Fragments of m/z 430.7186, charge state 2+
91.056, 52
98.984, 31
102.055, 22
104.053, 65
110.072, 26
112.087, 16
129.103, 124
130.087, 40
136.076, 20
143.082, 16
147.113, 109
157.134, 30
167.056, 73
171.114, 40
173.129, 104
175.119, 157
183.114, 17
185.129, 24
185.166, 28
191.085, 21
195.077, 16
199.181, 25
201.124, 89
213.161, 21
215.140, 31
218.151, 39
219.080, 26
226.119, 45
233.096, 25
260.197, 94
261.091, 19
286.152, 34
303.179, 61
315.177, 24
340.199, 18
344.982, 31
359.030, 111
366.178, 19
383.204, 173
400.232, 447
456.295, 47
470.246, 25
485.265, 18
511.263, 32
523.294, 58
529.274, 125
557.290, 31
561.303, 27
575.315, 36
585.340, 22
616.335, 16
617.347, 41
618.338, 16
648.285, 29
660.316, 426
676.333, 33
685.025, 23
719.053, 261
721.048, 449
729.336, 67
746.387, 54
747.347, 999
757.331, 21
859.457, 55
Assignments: 102.055 (E immonium), 104.053 (M immonium), 112.087 (R-NH3 immonium), 173.129 (a2), 175.119 (y1), 183.114 (b2-H2O), 191.085 (internal SM-CO), 201.124 (b2), 219.080 (internal SM), 226.119 (internal PQ), 233.096 (internal ME-CO), 261.091 (internal ME), 286.152 (y2-NH3), 303.179 (y2), 383.204 (y3-NH3), 400.232 (y3), 511.263 (y4-H2O), 529.274 (y4), 660.316 (y5), 729.336 (y6-H2O), 747.347 (y6)
Best hit: ISMEPQR, probability 99%
Elemental formula: C35H61N11O12S; Calculated monoisotopic mass: 859.4222 Da; Precursor error: +0.5 ppm; Share of listed intensity explained: 56%; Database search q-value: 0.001; Precursor neutral mass: 859.423 Da; Stretches of unproven order: none

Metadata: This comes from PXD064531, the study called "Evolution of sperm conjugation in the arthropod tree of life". Experimental condition: organism: Cuerna striata; material: spermatostyles (pooled from several males); extract: SDS-PAGE gel slice, in-gel tryptic digest; fraction: gel slice 3. The peptides come from proteins digested with trypsin. Instrument = Orbitrap Fusion Lumos.